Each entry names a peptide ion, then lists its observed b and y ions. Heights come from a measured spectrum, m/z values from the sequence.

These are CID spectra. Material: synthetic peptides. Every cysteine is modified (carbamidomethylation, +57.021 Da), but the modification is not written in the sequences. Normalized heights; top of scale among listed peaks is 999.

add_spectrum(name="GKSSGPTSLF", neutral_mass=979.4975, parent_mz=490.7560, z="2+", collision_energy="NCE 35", msms=[
    (166.086, 534, "y1"),
    (186.124, 152, "b2"),
    (209.108, 1, "b5++"),
    (273.156, 30, "b3"),
    (279.170, 144, "y2"),
    (308.158, 4, "b7++"),
    (360.188, 124, "b4"),
    (366.202, 55, "y3"),
    (408.217, 264, "b9++"),
    (417.209, 142, "b5"),
    (462.245, 30, "y9++"),
    (467.250, 72, "y4"),
    (514.262, 12, "b6"),
    (564.303, 148, "y5"),
    (615.310, 187, "b7"),
    (621.324, 149, "y6"),
    (702.342, 189, "b8"),
    (708.356, 51, "y7"),
    (795.388, 196, "y8"),
    (815.426, 999, "b9")
])

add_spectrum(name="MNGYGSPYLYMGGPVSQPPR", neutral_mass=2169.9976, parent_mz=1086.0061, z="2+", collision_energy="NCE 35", msms=[
    (303.112, 1, "b3"),
    (369.224, 406, "y3"),
    (466.175, 16, "b4"),
    (497.283, 66, "y4"),
    (523.197, 11, "b5"),
    (584.315, 196, "y5"),
    (594.795, 11, "y11++"),
    (610.229, 39, "b6"),
    (651.337, 4, "y12++"),
    (683.383, 10, "y6"),
    (707.282, 8, "b7"),
    (732.869, 1, "y13++"),
    (780.436, 260, "y7"),
    (781.395, 203, "y14++"),
    (824.911, 27, "y15++"),
    (837.458, 277, "y8"),
    (853.422, 131, "y16++"),
    (870.345, 43, "b8"),
    (894.479, 817, "y9"),
    (963.464, 208, "y18++"),
    (983.429, 103, "b9"),
    (1025.520, 852, "y10"),
    (1146.492, 140, "b10"),
    (1188.583, 763, "y11"),
    (1277.533, 185, "b11"),
    (1301.667, 309, "y12"),
    (1334.554, 72, "b12"),
    (1391.576, 99, "b13"),
    (1464.730, 46, "y13"),
    (1488.629, 4, "b14"),
    (1561.783, 999, "y14"),
    (1587.697, 105, "b15"),
    (1648.815, 72, "y15"),
    (1674.729, 59, "b16"),
    (1705.837, 160, "y16"),
    (1802.788, 449, "b17"),
    (1868.900, 4, "y17"),
    (1899.840, 17, "b18"),
    (1925.921, 1, "y18"),
    (1996.893, 6, "b19")
])

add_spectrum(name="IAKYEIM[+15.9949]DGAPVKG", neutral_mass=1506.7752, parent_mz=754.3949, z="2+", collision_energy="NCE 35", msms=[
    (303.203, 27, "y3"),
    (313.223, 71, "b3"),
    (322.174, 5, "y7++"),
    (400.255, 423, "y4"),
    (433.228, 12, "b7++"),
    (452.234, 20, "y9++"),
    (471.293, 58, "y5"),
    (476.287, 191, "b4"),
    (490.742, 6, "b8++"),
    (516.755, 18, "y10++"),
    (519.252, 12, "b9++"),
    (528.314, 380, "y6"),
    (598.287, 36, "y11++"),
    (603.297, 26, "b11++"),
    (605.329, 143, "b5"),
    (643.341, 174, "y7"),
    (652.831, 68, "b12++"),
    (662.334, 999, "y12++"),
    (697.853, 303, "y13++"),
    (716.879, 212, "b13++"),
    (718.413, 252, "b6"),
    (790.376, 209, "y8"),
    (865.449, 87, "b7"),
    (903.460, 269, "y9"),
    (980.476, 387, "b8"),
    (1032.503, 375, "y10"),
    (1037.497, 42, "b9"),
    (1108.534, 779, "b10"),
    (1195.566, 616, "y11"),
    (1205.587, 3, "b11"),
    (1304.656, 353, "b12"),
    (1323.661, 25, "y12"),
    (1394.698, 5, "y13")
])

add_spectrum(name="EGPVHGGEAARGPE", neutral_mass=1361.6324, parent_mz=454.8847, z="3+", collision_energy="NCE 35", msms=[
    (148.060, 12, "y1"),
    (187.071, 19, "b2"),
    (229.622, 2, "y4++"),
    (245.113, 68, "y2"),
    (265.140, 132, "y5++"),
    (284.124, 19, "b3"),
    (289.140, 77, "b6++"),
    (300.659, 836, "y6++"),
    (302.135, 296, "y3"),
    (317.651, 3, "b7++"),
    (365.180, 172, "y7++"),
    (382.172, 55, "b8++"),
    (383.193, 11, "b4"),
    (417.691, 35, "b9++"),
    (422.201, 104, "y9++"),
    (458.236, 72, "y4"),
    (490.731, 313, "y10++"),
    (520.251, 8, "b5"),
    (529.273, 999, "y5"),
    (531.260, 84, "b11++"),
    (540.265, 51, "y11++"),
    (577.273, 6, "b6"),
    (588.791, 78, "y12++"),
    (600.310, 656, "y6"),
    (608.297, 33, "b13++"),
    (617.302, 76, "y13++"),
    (634.294, 4, "b7"),
    (729.353, 45, "y7"),
    (763.337, 6, "b8"),
    (786.374, 3, "y8"),
    (834.374, 1, "b9"),
    (843.396, 4, "y9"),
    (905.411, 1, "b10")
])

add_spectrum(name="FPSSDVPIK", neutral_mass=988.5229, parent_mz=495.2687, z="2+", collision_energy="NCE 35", msms=[
    (147.113, 10, "y1"),
    (245.128, 189, "b2"),
    (260.197, 9, "y2"),
    (286.176, 1, "y5++"),
    (332.160, 32, "b3"),
    (357.250, 94, "y3"),
    (373.208, 26, "y7++"),
    (419.193, 8, "b4"),
    (421.735, 999, "y8++"),
    (456.318, 160, "y4"),
    (534.219, 109, "b5"),
    (571.345, 41, "y5"),
    (633.288, 39, "b6"),
    (658.377, 67, "y6"),
    (730.341, 7, "b7"),
    (745.409, 527, "y7"),
    (842.462, 98, "y8"),
    (843.425, 96, "b8")
])

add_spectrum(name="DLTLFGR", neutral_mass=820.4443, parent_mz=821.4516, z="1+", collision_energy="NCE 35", msms=[
    (330.166, 28, "b3"),
    (379.209, 13, "y3"),
    (443.250, 19, "b4"),
    (492.293, 20, "y4"),
    (590.318, 23, "b5"),
    (593.341, 53, "y5"),
    (647.340, 14, "b6"),
    (706.425, 999, "y6")
])

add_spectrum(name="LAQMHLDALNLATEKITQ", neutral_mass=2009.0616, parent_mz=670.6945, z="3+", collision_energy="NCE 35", msms=[
    (245.155, 23, "y4++"),
    (248.124, 36, "y2"),
    (291.147, 2, "b5++"),
    (313.187, 26, "b3"),
    (360.200, 14, "y6++"),
    (361.208, 18, "y3"),
    (405.202, 10, "b7++"),
    (440.721, 52, "b8++"),
    (444.228, 31, "b4"),
    (452.261, 34, "y8++"),
    (489.303, 65, "y4"),
    (497.263, 69, "b9++"),
    (509.282, 37, "y9++"),
    (554.284, 306, "b10++"),
    (581.286, 60, "b5"),
    (601.343, 44, "y11++"),
    (610.826, 544, "b11++"),
    (618.346, 425, "y5"),
    (646.345, 452, "b12++"),
    (658.856, 999, "y12++"),
    (694.370, 7, "b6"),
    (696.869, 40, "b13++"),
    (715.398, 21, "y13++"),
    (719.393, 208, "y6"),
    (761.390, 54, "b14++"),
    (790.430, 180, "y7"),
    (809.397, 44, "b7"),
    (825.438, 113, "b15++"),
    (849.448, 36, "y15++"),
    (880.435, 49, "b8"),
    (881.980, 640, "b16++"),
    (903.515, 22, "y8"),
    (913.477, 62, "y16++"),
    (932.503, 799, "b17++"),
    (948.996, 15, "y17++"),
    (993.519, 74, "b9"),
    (1017.557, 22, "y9"),
    (1107.562, 61, "b10"),
    (1130.642, 25, "y10"),
    (1220.646, 24, "b11"),
    (1291.683, 3, "b12")
])

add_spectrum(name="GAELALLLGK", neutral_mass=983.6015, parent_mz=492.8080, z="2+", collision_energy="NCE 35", msms=[
    (147.113, 22, "y1"),
    (204.134, 460, "y2"),
    (258.108, 205, "b3"),
    (272.197, 1, "y5++"),
    (317.218, 606, "y3"),
    (364.257, 6, "y7++"),
    (371.193, 373, "b4"),
    (428.779, 419, "y8++"),
    (430.302, 589, "y4"),
    (442.230, 517, "b5"),
    (464.297, 44, "y9++"),
    (543.386, 707, "y5"),
    (555.314, 518, "b6"),
    (614.424, 999, "y6"),
    (668.398, 630, "b7"),
    (727.508, 545, "y7"),
    (781.482, 879, "b8"),
    (838.503, 124, "b9"),
    (856.550, 231, "y8")
])

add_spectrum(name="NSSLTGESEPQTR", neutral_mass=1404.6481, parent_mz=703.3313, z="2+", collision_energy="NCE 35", msms=[
    (202.082, 14, "b2"),
    (276.167, 19, "y2"),
    (289.114, 18, "b3"),
    (359.180, 1, "y6++"),
    (402.198, 33, "b4"),
    (404.225, 11, "y3"),
    (452.212, 4, "y8++"),
    (501.278, 999, "y4"),
    (503.246, 130, "b5"),
    (559.278, 33, "y10++"),
    (560.267, 20, "b6"),
    (602.794, 82, "y11++"),
    (630.321, 219, "y5"),
    (646.310, 28, "y12++"),
    (689.310, 82, "b7"),
    (717.353, 423, "y6"),
    (776.342, 65, "b8"),
    (846.395, 149, "y7"),
    (903.417, 577, "y8"),
    (905.385, 299, "b9"),
    (1002.437, 6, "b10"),
    (1004.464, 548, "y9"),
    (1117.548, 121, "y10"),
    (1130.496, 20, "b11"),
    (1204.580, 63, "y11"),
    (1231.544, 24, "b12"),
    (1291.612, 1, "y12")
])

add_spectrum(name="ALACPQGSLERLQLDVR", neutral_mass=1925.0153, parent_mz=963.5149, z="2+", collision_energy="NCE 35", msms=[
    (274.187, 81, "y2"),
    (389.214, 11, "y3"),
    (416.196, 5, "b4"),
    (502.298, 5, "y4"),
    (513.249, 3, "b5"),
    (571.338, 4, "y9++"),
    (592.298, 4, "b11++"),
    (614.854, 6, "y10++"),
    (630.357, 13, "y5"),
    (641.308, 4, "b6"),
    (643.365, 6, "y11++"),
    (698.329, 6, "b7"),
    (707.394, 4, "y12++"),
    (712.869, 7, "b13++"),
    (743.441, 34, "y6"),
    (755.920, 27, "y13++"),
    (769.411, 6, "b14++"),
    (785.361, 9, "b8"),
    (835.936, 19, "y14++"),
    (871.454, 18, "y15++"),
    (876.459, 10, "b16++"),
    (898.445, 18, "b9"),
    (899.542, 94, "y7"),
    (927.996, 29, "y16++"),
    (1027.488, 13, "b10"),
    (1028.585, 6, "y8"),
    (1141.669, 6, "y9"),
    (1183.589, 24, "b11"),
    (1228.701, 7, "y10"),
    (1285.722, 8, "y11"),
    (1296.673, 9, "b12"),
    (1413.781, 2, "y12"),
    (1424.731, 18, "b13"),
    (1510.834, 7, "y13"),
    (1537.816, 18, "b14"),
    (1652.842, 999, "b15"),
    (1670.864, 1, "y14"),
    (1751.911, 44, "b16")
])

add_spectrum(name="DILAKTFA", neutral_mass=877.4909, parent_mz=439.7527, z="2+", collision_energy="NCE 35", msms=[
    (229.118, 486, "b2"),
    (233.637, 1, "y4++"),
    (237.123, 15, "y2"),
    (269.155, 2, "y5++"),
    (271.171, 1, "b5++"),
    (321.695, 1, "b6++"),
    (325.697, 97, "y6++"),
    (338.171, 19, "y3"),
    (342.202, 186, "b3"),
    (395.229, 47, "b7++"),
    (413.239, 76, "b4"),
    (466.266, 117, "y4"),
    (537.303, 508, "y5"),
    (541.334, 17, "b5"),
    (642.382, 19, "b6"),
    (650.387, 999, "y6"),
    (763.471, 1, "y7"),
    (789.451, 87, "b7")
])

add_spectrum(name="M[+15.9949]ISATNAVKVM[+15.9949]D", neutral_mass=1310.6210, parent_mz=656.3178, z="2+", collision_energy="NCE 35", msms=[
    (261.127, 210, "b2"),
    (281.080, 245, "y2"),
    (348.159, 112, "b3"),
    (380.149, 280, "y3"),
    (419.196, 47, "b4"),
    (447.223, 19, "y8++"),
    (508.244, 999, "y4"),
    (516.281, 138, "b10++"),
    (520.244, 130, "b5"),
    (526.258, 89, "y10++"),
    (582.800, 49, "y11++"),
    (589.799, 989, "b11++"),
    (607.312, 492, "y5"),
    (634.286, 454, "b6"),
    (678.349, 252, "y6"),
    (705.324, 214, "b7"),
    (792.392, 304, "y7"),
    (804.392, 654, "b8"),
    (893.440, 391, "y8"),
    (932.487, 291, "b9"),
    (964.477, 287, "y9"),
    (1031.555, 604, "b10"),
    (1051.509, 835, "y10"),
    (1164.593, 16, "y11")
])

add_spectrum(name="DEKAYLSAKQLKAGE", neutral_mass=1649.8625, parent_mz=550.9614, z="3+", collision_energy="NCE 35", msms=[
    (187.090, 17, "b3++"),
    (205.082, 32, "y2"),
    (245.077, 69, "b2"),
    (259.153, 12, "y5++"),
    (276.119, 49, "y3"),
    (304.140, 5, "b5++"),
    (323.182, 38, "y6++"),
    (360.682, 8, "b6++"),
    (373.172, 20, "b3"),
    (387.229, 81, "y7++"),
    (404.198, 96, "b7++"),
    (404.214, 96, "y4"),
    (422.748, 75, "y8++"),
    (444.209, 82, "b4"),
    (466.264, 138, "y9++"),
    (503.764, 20, "b9++"),
    (517.298, 195, "y5"),
    (522.806, 171, "y10++"),
    (567.793, 37, "b10++"),
    (604.338, 308, "y11++"),
    (607.272, 53, "b5"),
    (624.335, 43, "b11++"),
    (639.856, 999, "y12++"),
    (645.357, 220, "y6"),
    (688.383, 124, "b12++"),
    (703.904, 736, "y13++"),
    (720.356, 88, "b6"),
    (723.901, 63, "b13++"),
    (752.412, 204, "b14++"),
    (768.425, 21, "y14++"),
    (773.452, 79, "y7"),
    (807.388, 32, "b7"),
    (844.489, 30, "y8"),
    (878.425, 72, "b8"),
    (931.521, 39, "y9"),
    (1006.520, 40, "b9"),
    (1044.605, 8, "y10"),
    (1134.579, 2, "b10"),
    (1207.668, 2, "y11"),
    (1247.663, 6, "b11"),
    (1278.705, 1, "y12"),
    (1375.758, 1, "b12")
])